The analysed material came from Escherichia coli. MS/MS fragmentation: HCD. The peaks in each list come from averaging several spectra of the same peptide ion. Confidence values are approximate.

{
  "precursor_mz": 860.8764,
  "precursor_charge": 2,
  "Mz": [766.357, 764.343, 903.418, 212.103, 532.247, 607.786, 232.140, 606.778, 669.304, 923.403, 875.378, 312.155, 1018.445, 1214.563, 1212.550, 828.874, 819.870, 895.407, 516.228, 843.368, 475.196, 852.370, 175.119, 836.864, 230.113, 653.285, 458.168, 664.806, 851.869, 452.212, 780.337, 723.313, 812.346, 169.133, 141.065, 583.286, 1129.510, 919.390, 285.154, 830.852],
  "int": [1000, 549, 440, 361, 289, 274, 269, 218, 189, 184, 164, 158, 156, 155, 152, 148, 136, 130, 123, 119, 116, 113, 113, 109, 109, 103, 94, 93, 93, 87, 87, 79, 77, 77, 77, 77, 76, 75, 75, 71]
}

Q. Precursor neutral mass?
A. 1719.738 Da = 2 × (m/z − 1.00728).

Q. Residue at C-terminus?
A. Arginine, symbol R.

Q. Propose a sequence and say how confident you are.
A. GTAM[Dioxidation]NPVDHPHGGGEGR
Certainty: high

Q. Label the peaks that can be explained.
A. y1+ (175.119), y2+ (232.140), y6+ (532.247), y7+ (669.304), y8+ (766.357), y9+ (903.418), y9++ (452.212), y10+ (1018.445), y12+ (1214.563), y12++ (607.786), y13++ (664.806), b3+ (230.113), b2-H2O+ (141.065), b3-H2O+ (212.103), precursor-H2O++ (851.869), precursor-NH3++ (852.370), int(PVD) (312.155)